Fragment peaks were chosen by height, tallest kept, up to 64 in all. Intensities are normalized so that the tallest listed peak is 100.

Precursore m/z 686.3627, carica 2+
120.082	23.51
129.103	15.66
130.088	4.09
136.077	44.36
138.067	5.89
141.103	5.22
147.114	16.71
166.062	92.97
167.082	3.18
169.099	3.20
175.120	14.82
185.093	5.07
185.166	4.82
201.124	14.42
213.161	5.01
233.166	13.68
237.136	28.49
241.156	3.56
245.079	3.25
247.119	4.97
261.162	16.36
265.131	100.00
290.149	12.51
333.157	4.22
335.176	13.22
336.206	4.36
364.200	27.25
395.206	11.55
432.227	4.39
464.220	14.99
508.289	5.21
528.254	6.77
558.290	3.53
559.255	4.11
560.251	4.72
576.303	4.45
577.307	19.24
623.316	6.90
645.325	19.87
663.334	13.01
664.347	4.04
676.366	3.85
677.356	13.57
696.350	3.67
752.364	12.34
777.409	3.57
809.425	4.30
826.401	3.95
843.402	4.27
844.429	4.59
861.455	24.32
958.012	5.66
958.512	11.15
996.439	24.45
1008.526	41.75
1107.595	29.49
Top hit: (+27.99)-HVVFGQVIEGMK (90%)
Calculated mass: 1370.7017 Da | Matched intensity: 63% | Backbone bonds with an ion: 9 of 11 | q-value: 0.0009 | Precursor neutral mass: 1370.711 Da
Labelled peaks: 120.082 -> imm(F) | 129.103 -> y1-H2O+ | 130.088 -> y1-NH3+ | 138.067 -> a1+ | 147.114 -> y1+ | 166.062 -> b1+ | 185.166 -> int. VI-CO | 213.161 -> int. VI | 237.136 -> a2+ | 247.119 -> b2-H2O+ | 265.131 -> b2+ | 333.157 -> int. FGQ | 335.176 -> y3+ | 336.206 -> a3+ | 364.200 -> b3+ | 432.227 -> int. VFGQ | 464.220 -> y4+ | 577.307 -> y5+ | 677.356 -> precursor-H2O++ | 696.350 -> b6+ | 777.409 -> b7-H2O+ | 844.429 -> y8-NH3+ | 861.455 -> y8+ | 1008.526 -> y9+ | 1107.595 -> y10+

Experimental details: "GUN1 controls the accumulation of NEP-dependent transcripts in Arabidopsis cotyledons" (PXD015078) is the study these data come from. Organism of origin: Arabidopsis thaliana. Experimental condition: strain: Col-0; genotype: wild type; material: seedlings (cotyledons); treatment: lincomycin; time: 6 days after sowing; extract: soluble protein fraction. Proteolytic enzyme: trypsin. Source instrument: Q Exactive.